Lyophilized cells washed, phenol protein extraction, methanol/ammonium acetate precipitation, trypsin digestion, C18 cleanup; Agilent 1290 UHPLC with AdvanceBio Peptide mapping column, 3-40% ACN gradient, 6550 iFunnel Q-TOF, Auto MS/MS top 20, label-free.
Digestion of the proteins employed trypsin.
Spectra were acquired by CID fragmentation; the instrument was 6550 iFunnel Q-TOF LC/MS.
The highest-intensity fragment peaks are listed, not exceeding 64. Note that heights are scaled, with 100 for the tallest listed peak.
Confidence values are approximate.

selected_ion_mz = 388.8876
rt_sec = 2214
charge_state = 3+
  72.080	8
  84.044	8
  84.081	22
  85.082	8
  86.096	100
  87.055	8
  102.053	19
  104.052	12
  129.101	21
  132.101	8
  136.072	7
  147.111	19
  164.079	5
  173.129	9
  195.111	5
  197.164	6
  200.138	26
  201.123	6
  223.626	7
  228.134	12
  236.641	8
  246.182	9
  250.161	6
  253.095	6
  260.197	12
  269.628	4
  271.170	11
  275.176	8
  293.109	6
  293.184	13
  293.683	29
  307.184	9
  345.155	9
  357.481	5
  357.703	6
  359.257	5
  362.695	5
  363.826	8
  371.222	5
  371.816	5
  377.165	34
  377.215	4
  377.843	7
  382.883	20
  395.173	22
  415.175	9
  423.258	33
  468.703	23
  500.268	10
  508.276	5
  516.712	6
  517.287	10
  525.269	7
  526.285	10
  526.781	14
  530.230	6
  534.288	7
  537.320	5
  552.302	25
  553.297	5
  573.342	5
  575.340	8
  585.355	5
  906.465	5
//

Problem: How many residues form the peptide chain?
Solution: Residues: 9.

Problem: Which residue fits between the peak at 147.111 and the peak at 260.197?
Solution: The step is 113.086; leucine or isoleucine (L/I) has residue mass 113.084 and matches it.

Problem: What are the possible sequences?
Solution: LKEEIEYLK
Reliability: 99%
Next best: none in contention

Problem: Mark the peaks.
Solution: imm(E-H2O) (84.04) | imm(K-NH3) (84.08) | imm(L/I) (86.10) | imm(E) (102.05) | y1-H2O (129.10) | y1 (147.11) | y2 (260.20) | b5++ (307.18) | b6-H2O++ (362.70) | b3 (371.22) | parent-H2O+++ (382.88) | y3 (423.26) | b4 (500.27) | y8-H2O++ (517.29) | y8++ (526.29) | y4-H2O (534.29) | y4 (552.30)

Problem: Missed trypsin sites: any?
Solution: 1 in total, after K2.